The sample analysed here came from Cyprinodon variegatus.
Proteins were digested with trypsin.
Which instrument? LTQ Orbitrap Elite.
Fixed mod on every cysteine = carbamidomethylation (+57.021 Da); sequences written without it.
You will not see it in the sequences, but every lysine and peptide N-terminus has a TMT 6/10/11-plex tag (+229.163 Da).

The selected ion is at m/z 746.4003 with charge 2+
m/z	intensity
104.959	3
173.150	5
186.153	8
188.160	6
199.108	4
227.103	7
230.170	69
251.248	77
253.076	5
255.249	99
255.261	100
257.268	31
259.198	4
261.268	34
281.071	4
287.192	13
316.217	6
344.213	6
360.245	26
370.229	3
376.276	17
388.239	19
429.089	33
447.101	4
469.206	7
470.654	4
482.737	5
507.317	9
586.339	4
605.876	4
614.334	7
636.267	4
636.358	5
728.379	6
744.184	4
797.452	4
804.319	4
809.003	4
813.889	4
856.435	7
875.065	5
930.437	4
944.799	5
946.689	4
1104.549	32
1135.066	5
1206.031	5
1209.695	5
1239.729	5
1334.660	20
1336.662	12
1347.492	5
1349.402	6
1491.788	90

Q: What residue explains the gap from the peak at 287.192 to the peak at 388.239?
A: Observed difference: 101.047. Matching residue: threonine (T). Residue mass: 101.048.

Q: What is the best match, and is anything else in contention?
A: {"GTPENQEMK": 0.99}

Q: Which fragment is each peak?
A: 230.17 tag ion, 259.20 a1+, 287.19 b1+, 360.25 a2+, 370.23 b2-H2O+, 376.28 y1+, 388.24 b2+, 507.32 y2+, 586.34 a4+, 614.33 b4+, 636.36 y3+, 728.38 b5+, 856.44 b6+, 1104.55 y7+, 1491.79 precursor+

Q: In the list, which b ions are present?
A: b1, b2, b4, b5 and b6.

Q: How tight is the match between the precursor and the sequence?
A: The expected m/z is 746.3975, making the error +3.7 ppm.